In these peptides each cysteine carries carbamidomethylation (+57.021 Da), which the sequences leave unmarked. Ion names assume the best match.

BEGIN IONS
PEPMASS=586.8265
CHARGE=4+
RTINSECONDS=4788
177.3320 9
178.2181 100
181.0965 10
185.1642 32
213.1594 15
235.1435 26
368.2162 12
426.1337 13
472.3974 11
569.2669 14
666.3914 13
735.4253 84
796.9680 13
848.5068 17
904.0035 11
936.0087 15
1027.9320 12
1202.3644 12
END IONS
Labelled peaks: y_6 = 735.4253, y_6++ = 368.2162, y_7 +I = 848.5068, y_11++ = 666.3914, b_2 +VL = 213.1594, a_2 = 185.1642, internal-YDM[Oxidation] = 426.1337
Assignment: VLYVYDM[Oxidation]LAGK[GG]LIPVHQVR
Match confidence: 0.60
Also possible: none of these (prob. 0.40)
Observed mass: 2343.277 Da

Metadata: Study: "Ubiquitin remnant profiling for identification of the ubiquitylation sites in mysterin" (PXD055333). The sample originates from Homo sapiens. Sample details: strain: HEK293T; material: cells; genotype: mysterin ATPase mutant (K2426A/K2775A) overexpression; extract: K-ε-GG ubiquitin remnant peptide enrichment. Proteolysis: trypsin. The spectra come from Orbitrap Fusion Lumos, and fragmentation was by HCD.